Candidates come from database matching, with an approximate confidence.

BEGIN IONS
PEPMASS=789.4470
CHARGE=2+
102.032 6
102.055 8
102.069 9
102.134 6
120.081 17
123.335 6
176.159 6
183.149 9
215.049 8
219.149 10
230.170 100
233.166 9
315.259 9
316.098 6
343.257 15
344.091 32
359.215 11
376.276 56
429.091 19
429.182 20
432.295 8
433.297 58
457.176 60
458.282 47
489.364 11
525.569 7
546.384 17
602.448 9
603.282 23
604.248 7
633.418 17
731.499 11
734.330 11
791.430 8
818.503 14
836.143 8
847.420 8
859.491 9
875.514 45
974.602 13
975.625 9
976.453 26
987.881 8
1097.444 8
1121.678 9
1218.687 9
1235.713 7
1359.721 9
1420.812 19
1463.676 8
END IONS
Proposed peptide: [TMT6plex]-EEDMLELLK[TMT6plex] - secure, 99%
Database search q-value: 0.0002 | Organism: Rattus norvegicus | Observed mass: 1576.879 Da | Order taken from the database: E2-D3
Peak annotations:
102.055: E immonium
230.170: tag ion
359.215: b1
376.276: y1
489.364: y2
602.448: y3
603.282: b3
731.499: y4
734.330: b4
847.420: b5
975.625: y6
976.453: b6

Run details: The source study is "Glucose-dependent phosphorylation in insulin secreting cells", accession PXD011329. organism=Rattus norvegicus. The study asks how glucose stimulation changes protein phosphorylation and kinase activity over time in insulin-secreting rat beta-cells. INS-1E cells were exposed to high glucose (16.7 mM) or kept at low glucose (2.5 mM) for 5, 30 and 60 min. Samples were TMT10plex-multiplexed, so each run holds several conditions, and both phospho-enriched and non-enriched fractions were analysed. Conditions of this sample: strain: INS-1E; material: cell lysate; medium: Krebs-Ringer bicarbonate HEPES buffer; multiplexed conditions: high glucose 16.7 mM and low glucose 2.5 mM at 5, 30 and 60 min. Digestion: trypsin. Spectrometer: LTQ Orbitrap Elite.